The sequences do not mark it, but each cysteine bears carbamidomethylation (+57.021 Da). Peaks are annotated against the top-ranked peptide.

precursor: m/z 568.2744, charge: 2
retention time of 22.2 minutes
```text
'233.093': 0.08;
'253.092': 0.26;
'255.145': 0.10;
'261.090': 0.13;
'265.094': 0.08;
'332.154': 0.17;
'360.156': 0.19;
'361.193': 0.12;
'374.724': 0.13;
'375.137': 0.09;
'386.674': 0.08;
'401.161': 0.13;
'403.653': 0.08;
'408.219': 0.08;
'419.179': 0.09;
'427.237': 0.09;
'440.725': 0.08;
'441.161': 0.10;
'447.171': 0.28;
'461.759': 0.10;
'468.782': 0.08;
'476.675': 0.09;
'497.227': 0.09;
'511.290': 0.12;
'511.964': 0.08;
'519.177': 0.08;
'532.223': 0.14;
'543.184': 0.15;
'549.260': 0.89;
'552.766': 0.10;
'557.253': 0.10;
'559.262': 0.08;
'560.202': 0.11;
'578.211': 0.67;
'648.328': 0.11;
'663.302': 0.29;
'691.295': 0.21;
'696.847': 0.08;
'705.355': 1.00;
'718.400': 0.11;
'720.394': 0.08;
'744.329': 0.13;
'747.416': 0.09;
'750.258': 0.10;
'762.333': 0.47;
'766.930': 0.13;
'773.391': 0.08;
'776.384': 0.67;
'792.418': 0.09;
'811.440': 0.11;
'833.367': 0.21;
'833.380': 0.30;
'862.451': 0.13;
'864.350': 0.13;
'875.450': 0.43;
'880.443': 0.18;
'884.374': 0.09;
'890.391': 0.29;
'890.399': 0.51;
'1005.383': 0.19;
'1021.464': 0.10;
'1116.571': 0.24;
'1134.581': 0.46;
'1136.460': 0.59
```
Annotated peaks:
549.26	y5+
648.33	y6+ +V
705.36	y7+ +G
776.38	y8+ +A
875.45	y9+ +V
261.09	b2+ +EM
360.16	b3+ +V
233.09	a2+
559.26	precursor-H2O++
Sequence: EMVAGVSTADR
Confidence: firm
Mods: none
Formula: C45H78N14O18S
Precursor error: +0.3 ppm
From protein: MuttS related protein (CCNA_03855, A0A0H3CCN6)
Location: 163-173
Order taken from the database: E1-M2, S7-R11

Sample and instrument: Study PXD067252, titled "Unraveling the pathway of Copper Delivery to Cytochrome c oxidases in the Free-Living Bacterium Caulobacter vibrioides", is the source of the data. The biological material was derived from Caulobacter vibrioides NA1000. Sample conditions: strain: NA1000; material: whole cells. Proteins were cut into peptides with trypsin. Instrument for these spectra: timsTOF Pro.